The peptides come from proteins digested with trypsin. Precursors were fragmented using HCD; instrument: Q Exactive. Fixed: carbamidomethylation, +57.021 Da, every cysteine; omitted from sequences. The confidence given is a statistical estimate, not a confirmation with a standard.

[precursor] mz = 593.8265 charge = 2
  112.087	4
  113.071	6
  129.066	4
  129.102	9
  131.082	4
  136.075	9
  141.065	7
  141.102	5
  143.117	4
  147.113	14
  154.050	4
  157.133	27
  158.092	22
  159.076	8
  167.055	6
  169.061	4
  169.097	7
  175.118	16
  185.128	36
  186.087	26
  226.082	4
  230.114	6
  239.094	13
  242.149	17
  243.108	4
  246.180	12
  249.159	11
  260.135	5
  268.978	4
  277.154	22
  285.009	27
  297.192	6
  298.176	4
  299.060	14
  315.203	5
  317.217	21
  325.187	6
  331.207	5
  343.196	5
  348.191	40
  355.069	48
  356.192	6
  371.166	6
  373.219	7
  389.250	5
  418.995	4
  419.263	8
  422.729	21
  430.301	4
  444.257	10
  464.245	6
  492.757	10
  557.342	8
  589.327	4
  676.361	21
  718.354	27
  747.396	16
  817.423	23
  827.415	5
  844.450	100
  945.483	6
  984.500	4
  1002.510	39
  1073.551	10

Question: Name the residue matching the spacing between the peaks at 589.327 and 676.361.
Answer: The gap is 87.034, which matches serine (S), residue mass 87.032.

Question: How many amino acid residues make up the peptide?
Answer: Peptide length = 12 residues.

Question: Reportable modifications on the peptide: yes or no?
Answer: Modifications to report: none.

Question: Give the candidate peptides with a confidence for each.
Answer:
1) IAGTPASAETLR [firm, 99%]

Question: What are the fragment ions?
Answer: Imm-R-NH3 = 112.087, internal-AG = 129.066, internal-GT-CO = 131.082, internal-GT-H2O = 141.065, internal-PA-CO = 141.102, a2 = 157.133, y1-NH3 = 158.092, internal-GT = 159.076, internal-PA = 169.097, y1 = 175.118, b2 = 185.128, internal-AGT = 230.114, b3 = 242.149, a4 = 315.203, b4-H2O = 325.187, b4 = 343.196, y3 = 389.250, y8++ = 422.729, y9-H2O++ = 464.245, y10-H2O++ = 492.757, y5 = 589.327, y6 = 676.361, y7 = 747.396, y8-NH3 = 827.415, y8 = 844.450, y10-H2O = 984.500, y10 = 1002.510, y11 = 1073.551

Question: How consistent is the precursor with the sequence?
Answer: The m/z calculates to 593.8250, so the error is +2.6 ppm.

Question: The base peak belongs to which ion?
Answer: mz=844.450; ion=y8; description=the last 8 residues (PASAETLR), charge 1+

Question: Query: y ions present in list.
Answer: y1, y3, y5, y6, y7, y8, y10 and y11.